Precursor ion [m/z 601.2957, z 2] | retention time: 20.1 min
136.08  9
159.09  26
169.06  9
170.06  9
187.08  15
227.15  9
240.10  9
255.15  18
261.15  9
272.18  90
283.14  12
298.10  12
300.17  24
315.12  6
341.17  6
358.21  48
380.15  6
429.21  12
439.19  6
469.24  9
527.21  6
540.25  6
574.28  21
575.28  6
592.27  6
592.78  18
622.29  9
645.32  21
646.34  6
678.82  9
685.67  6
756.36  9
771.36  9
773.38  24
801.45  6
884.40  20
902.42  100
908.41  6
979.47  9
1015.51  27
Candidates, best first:
* WIEQASEPNK (secure, 99%)
Chemical formula: C53H80N14O18 | Calculated mass: 1200.5775 Da | Error: -0.5 ppm | Matched intensity: 69% | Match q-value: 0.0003 | Protein's organism: Cicer arietinum | Residues the ladder does not order: S6-E7, N9-K10
Marked peaks: 261.15 [y2], 358.21 [y3], 574.28 [y5], 645.32 [y6], 773.38 [y7], 902.42 [y8], 1015.51 [y9], 300.17 [b2], 429.21 [b3], 469.24 [y4-H2O], 756.36 [y7-NH3], 884.40 [y8-H2O], 540.25 [b4-NH3], 272.18 [a2], 592.78 [precursor-NH3^2], 159.09 [immonium W]

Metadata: Species sampled: Cicer arietinum. Phenol extraction with methanolic ammonium acetate precipitation, TFE-based in-solution trypsin digestion, TiO2 phosphopeptide enrichment; LC-MS/MS on TripleTOF 6600. Enzyme: trypsin. Run on TripleTOF 6600.